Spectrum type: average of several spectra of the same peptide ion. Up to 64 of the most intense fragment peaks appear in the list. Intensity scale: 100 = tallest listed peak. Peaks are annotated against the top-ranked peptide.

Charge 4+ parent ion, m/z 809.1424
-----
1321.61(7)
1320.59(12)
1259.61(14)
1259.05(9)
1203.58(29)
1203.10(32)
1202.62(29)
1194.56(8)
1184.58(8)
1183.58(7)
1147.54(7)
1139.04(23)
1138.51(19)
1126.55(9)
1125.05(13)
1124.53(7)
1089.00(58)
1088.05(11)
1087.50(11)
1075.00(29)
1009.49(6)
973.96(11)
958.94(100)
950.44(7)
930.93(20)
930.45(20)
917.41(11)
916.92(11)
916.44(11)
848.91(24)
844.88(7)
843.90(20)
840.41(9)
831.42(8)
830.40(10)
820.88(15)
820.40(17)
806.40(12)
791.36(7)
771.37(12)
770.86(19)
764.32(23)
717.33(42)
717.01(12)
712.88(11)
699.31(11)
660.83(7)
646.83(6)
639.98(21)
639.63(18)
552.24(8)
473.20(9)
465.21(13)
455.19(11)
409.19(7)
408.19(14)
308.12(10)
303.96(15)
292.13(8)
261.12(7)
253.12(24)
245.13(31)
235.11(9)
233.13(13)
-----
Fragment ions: 958.94 b18(2+), 1089.00 b20(2+), 717.33 y6, 245.13 int PF, 1203.58 y10-NH3, 1202.62 b22(2+), 253.12 y2, 848.91 b16(2+), 930.45 b17(2+), 770.86 b14(2+), 1138.51 b21(2+), 639.63 b18(3+), 820.40 b15(2+), 820.88 b15(2+) M+1, 408.19 int PFY, 465.21 b4, 233.13 int PY-CO, 1320.59 b12, 771.37 b14(2+) M+1, 699.31 y6-H2O, 455.19 y4-H2O, 830.40 y7, 308.12 int YGS, 235.11 y2-H2O, 1126.55 b10, 473.20 y4, 840.41 b16-NH3(2+), 552.24 int PFYGS, 292.13 y3-H2O, 1184.58 b11 M+1, 261.12 int PY, 409.19 int PFY M+1, 660.83 b12(2+), 1321.61 b12 M+1, 1183.58 b11, 950.44 b18-NH3(2+)
Putative IDs:
- TEPHRFGSTLGHYGVGYGPYVQLPFYGSF - almost certain, 99%
Elemental formula: C154H209N37O41 | Intensity explained: 63% | Residues whose order the peaks leave open: T1-H4, R5-L10, Y13-G14, P19-Y20, P24-F25, Y26-G27, S28-F29

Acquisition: The material is from Escherichia coli. Fragmentation by HCD.